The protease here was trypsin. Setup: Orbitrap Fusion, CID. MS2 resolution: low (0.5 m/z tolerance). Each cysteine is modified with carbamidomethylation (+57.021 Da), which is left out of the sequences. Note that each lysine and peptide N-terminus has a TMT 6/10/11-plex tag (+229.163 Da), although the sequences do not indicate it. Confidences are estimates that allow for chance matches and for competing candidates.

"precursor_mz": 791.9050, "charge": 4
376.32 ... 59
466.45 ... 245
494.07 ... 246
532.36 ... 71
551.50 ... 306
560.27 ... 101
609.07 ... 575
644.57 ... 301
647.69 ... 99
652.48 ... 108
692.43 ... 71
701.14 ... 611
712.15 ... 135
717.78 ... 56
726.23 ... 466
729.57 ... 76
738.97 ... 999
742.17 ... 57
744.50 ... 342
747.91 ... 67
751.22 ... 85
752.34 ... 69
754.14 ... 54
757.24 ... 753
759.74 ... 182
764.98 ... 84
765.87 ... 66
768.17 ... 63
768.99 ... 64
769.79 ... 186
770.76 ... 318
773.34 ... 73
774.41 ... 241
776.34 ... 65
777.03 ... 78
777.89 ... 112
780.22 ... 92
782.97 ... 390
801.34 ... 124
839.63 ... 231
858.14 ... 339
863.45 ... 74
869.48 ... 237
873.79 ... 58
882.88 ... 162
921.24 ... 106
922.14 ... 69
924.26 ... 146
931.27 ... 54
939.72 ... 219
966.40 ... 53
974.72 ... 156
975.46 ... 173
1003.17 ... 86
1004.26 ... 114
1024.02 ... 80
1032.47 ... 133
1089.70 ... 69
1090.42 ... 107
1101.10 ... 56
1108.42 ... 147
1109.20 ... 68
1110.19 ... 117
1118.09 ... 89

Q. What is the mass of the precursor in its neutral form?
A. Neutral mass: 3163.591 Da; formula: (m/z − 1.00728) × 4.

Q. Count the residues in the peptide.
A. A total of 23 residues.

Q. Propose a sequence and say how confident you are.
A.
  RLEENDDDAYLNSPWADNTALKR | 0.99

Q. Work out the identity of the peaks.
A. 466.45 y6^2+; 494.07 b6^2+; 532.36 y2; 551.50 b7^2+; 609.07 b8^2+; 644.57 b9^2+; 652.48 y9^2+; 701.14 y10^2+; 726.23 b10^2+; 744.50 y11^2+; 757.24 b4; 801.34 y12^2+; 839.63 b12^2+; 858.14 y13^2+; 882.88 b13^2+; 939.72 y14^2+; 975.46 y15^2+; 1032.47 y16^2+; 1090.42 y17^2+